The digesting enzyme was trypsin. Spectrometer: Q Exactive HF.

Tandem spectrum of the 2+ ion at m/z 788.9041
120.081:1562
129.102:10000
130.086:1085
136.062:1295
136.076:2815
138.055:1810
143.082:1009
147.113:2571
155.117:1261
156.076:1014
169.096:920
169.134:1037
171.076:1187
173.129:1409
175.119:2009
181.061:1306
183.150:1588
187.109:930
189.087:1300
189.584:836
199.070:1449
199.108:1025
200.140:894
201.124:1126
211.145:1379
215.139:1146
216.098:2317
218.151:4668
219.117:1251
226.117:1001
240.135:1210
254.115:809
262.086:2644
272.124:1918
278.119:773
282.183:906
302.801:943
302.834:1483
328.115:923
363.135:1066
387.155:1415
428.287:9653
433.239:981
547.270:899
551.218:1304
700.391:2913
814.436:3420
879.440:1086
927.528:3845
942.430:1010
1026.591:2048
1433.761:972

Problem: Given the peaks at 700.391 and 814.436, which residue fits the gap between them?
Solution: With a residue mass of 114.043, asparagine (N) matches the gap of 114.045.

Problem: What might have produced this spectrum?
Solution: STTNM[+15.9949]VLNGNTPIAK 99%

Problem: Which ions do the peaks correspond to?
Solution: y1 at 147.113, y2 at 218.151, y4 at 428.287, y7 at 700.391, y8 at 814.436, y9 at 927.528, y10 at 1026.591, b2 at 189.087, b5 at 551.218, y1-H2O at 129.102, y1-NH3 at 130.086, y2-H2O at 200.140, y2-NH3 at 201.124, b2-H2O at 171.076, b3-H2O at 272.124, b4-NH3 at 387.155, internal PI-CO at 183.150, internal TP at 199.108, internal PI at 211.145, internal TN at 216.098, internal NM[+15.9949] at 262.086, internal PIA at 282.183, internal TNM[+15.9949] at 363.135